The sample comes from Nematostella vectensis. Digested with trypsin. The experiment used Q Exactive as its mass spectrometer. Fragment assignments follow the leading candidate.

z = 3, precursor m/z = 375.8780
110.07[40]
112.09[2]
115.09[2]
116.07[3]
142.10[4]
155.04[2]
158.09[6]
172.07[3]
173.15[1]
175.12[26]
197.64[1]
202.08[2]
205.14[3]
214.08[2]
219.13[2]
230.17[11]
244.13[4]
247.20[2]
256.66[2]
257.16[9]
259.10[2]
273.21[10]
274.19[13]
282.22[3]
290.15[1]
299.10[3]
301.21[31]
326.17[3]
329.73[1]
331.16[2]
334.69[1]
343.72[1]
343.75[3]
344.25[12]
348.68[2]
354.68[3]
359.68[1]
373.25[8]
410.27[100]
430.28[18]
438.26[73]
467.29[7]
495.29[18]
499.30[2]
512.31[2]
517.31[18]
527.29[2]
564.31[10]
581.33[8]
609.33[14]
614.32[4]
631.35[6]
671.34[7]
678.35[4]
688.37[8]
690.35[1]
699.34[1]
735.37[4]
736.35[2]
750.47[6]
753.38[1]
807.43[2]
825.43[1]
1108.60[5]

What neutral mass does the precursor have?
From (m/z − 1.00728) × 3 we get 1124.612 Da.

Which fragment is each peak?
- 110.07: imm(H)
- 112.09: imm(R-NH3)
- 158.09: y1-NH3
- 172.07: int. GN
- 175.12: y1
- 202.08: int. NS
- 230.17: intact tag
- 244.13: int. SGV
- 257.16: y2-NH3
- 259.10: int. GNS
- 273.21: a1
- 274.19: y2
- 301.21: b1
- 348.68: b5(2+)
- 373.25: y3
- 410.27: a2
- 430.28: y4
- 438.26: b2
- 467.29: a3
- 495.29: b3
- 499.30: y5-H2O
- 517.31: y5
- 581.33: a4
- 609.33: b4
- 614.32: y6-NH3
- 631.35: y6
- 671.34: y7-NH3
- 678.35: b5-H2O
- 688.37: y7
- 735.37: b6-H2O
- 736.35: b6-NH3
- 753.38: b6
- 807.43: y8-H2O
- 825.43: y8

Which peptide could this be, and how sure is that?
(tmt)-AHGNSGVVR
Estimated probability: 90%

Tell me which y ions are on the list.
y1, y2, y3, y4, y5, y6, y7 and y8.

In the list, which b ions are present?
b1, b2, b3, b4, b5 and b6.